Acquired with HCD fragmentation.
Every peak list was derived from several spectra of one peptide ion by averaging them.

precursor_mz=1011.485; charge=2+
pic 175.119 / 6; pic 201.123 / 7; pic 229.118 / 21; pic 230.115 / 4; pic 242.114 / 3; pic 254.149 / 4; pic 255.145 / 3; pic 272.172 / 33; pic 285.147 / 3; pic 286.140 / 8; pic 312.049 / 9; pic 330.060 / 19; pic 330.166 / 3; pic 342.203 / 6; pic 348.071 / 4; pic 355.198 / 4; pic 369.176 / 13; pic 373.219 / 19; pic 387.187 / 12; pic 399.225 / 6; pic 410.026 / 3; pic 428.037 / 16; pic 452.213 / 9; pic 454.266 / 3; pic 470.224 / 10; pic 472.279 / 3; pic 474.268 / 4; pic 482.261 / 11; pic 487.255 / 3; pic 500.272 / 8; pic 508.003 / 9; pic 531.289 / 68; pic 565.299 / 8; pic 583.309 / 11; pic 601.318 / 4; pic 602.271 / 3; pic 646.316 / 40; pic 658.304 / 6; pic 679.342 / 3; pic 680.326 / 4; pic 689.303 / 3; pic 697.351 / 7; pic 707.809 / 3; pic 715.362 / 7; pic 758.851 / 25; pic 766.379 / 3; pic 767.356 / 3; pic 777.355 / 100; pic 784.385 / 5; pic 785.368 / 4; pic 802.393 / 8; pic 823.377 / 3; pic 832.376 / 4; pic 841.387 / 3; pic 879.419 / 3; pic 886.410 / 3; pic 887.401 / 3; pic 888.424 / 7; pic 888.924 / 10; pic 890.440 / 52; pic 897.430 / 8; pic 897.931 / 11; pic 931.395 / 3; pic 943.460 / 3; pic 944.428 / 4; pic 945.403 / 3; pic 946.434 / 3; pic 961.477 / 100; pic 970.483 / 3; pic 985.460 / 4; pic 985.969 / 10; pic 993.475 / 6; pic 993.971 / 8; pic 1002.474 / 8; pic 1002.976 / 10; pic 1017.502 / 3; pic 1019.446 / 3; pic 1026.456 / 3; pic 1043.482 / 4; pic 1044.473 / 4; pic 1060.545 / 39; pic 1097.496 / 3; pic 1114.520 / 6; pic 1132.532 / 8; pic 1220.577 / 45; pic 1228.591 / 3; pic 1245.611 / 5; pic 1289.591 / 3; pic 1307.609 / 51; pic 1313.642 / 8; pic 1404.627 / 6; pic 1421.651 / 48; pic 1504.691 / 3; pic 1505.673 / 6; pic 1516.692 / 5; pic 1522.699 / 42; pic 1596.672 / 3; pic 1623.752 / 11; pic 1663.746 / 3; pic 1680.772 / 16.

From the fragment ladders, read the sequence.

Precursor at m/z 1011.485 and 2+, hence neutral mass 2020.955 Da.

The y series goes from the C-terminus, and its starting value is water plus a proton (19.018):
y1 175.119: +156.101 = R
y2 272.172: +97.053 = P
y3 373.219: +101.047 = T
y4 474.268: +101.049 = T
y5 531.289: +57.021 = G
y6 646.316: +115.027 = D
y7 777.355: +131.039 = M
y8 890.440: +113.085 = L/I
y9 961.477: +71.037 = A
y10 1060.545: +99.068 = V
y(n) 1220.577: +160.032 = tentatively C + G, order unknown
y(n) 1307.609: +87.032 = S
y(n) 1421.651: +114.042 = N
y(n) 1522.699: +101.048 = T
y(n) 1623.752: +101.053 = T
y(n) 1680.772: +57.020 = G
Gap from the last y ion to MH+: 341.19 = an open gap

b ions: N-terminus first, starting mass one proton (1.007):
b2 229.118: +228.111 = tentatively D + L/I, or E + V, or M + P, order unknown
b3 342.203: +113.085 = L/I
b4 399.225: +57.022 = G
b5 500.272: +101.047 = T
b6 601.318: +101.046 = T
b7 715.362: +114.044 = N
b8 802.393: +87.031 = S
b(n) 1132.532: +330.139 = an open gap
b(n) 1245.611: +113.079 = L/I

The steps fix <228.111>LGTTNS<160.032>VALMDGTTPR, where a mass stands for residues that they leave open. L stands for leucine or isoleucine, which have the same mass.

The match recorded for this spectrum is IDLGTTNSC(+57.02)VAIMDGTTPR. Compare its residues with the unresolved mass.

Gap 228.111 -> ID (228.111)
Gap 160.032 -> C(+57.02) (160.031)
The peptide's calculated mass is 2020.956 Da.

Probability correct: 99%
Ions assigned: 777.36: y7, 961.48: y9, 531.29: y5, 890.44: y8, 1307.61: y12, 1421.65: y13, 1220.58: y11, 1522.70: y14, 646.32: y6, 1060.55: y10, 272.17: y2, 229.12: b2, 373.22: y3, 1680.77: y16, 387.19: DLGT internal, 583.31: b6-H2O, 482.26: b5-H2O, 897.93: y17++ iso1, 1623.75: y15, 1002.98: prec-NH3++, 888.92: y17-NH3++, 286.14: DLG internal, 802.39: b8, 1132.53: b11, 897.43: y17++, 1002.47: prec-H2O++, 500.27: b5, 888.42: y17-H2O++, 201.12: a2, 697.35: b7-H2O, 715.36: b7, 1404.63: y13-NH3, 175.12: y1, 399.23: b4, 342.20: b3, 1505.67: y14-NH3, 1114.52: b11-H2O, 784.39: b8-H2O, 1245.61: b12, 1044.47: b10-NH3, 785.37: b8-NH3, 474.27: y4, 601.32: b6, 832.38: y16-NH3++, 1043.48: b10-H2O, 472.28: a5, 255.15: y2-NH3, 1663.75: y16-NH3, 1504.69: y14-H2O, 943.46: y9-H2O, 1289.59: y12-H2O, 1228.59: b12-NH3, 945.40: b9-NH3, 946.43: y18-NH3++